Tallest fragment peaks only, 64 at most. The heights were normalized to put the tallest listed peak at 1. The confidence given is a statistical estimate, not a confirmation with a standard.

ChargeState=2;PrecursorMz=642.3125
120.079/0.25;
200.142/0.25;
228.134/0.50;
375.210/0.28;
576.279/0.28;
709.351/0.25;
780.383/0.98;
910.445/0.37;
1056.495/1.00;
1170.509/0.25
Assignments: 709.351 [y5+], 780.383 [y6+], 1056.495 [y8+], 228.134 [b2+], 375.210 [b3+], 200.142 [a2+], 120.079 [imm F]
Candidates:
  LNFEAINFC[+57.0215]R | 0.90
Modifications: carbamidomethylation on C9; Monoisotopic mass: 1282.6128 Da

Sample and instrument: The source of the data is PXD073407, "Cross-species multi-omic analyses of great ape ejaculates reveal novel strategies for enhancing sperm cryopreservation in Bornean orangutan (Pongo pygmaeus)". The study covers Pan troglodytes and Pongo pygmaeus. Sample details: material: sperm cells. The digest was prepared with trypsin. The mass spectrometer used for acquisition was Orbitrap Fusion.